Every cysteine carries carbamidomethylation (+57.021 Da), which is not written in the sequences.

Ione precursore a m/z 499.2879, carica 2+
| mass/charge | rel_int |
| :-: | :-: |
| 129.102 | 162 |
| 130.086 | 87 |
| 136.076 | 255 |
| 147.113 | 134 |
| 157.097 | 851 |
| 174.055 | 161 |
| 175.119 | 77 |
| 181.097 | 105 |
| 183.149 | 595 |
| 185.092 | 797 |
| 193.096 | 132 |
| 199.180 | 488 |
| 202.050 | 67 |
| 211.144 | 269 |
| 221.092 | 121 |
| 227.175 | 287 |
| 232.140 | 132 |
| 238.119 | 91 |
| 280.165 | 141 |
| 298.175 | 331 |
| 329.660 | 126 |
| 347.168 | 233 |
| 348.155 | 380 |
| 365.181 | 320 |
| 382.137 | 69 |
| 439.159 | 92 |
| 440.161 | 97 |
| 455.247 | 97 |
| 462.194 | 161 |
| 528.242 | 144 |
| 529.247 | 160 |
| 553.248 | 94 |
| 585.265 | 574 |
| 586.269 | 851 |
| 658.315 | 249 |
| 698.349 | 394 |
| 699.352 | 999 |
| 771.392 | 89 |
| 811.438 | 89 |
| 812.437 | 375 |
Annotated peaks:
175.119 y1 +R
232.140 y2 +G
347.168 y3 +D
462.194 y4 +N[Deamidated]
658.315 y6 +PV
329.660 y6²⁺
771.392 y7 +L
227.175 b2 +II
199.180 a2
Call: IILPVN[Deamidated]DGR [0.99]
Molecular formula: C44H76N12O14
Monoisotopic mass: 996.5604 Da
Share of listed intensity explained: 17%
Order taken from the database: P4-V5

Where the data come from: Digestion enzyme: trypsin. Data were collected with HCD fragmentation on Q Exactive.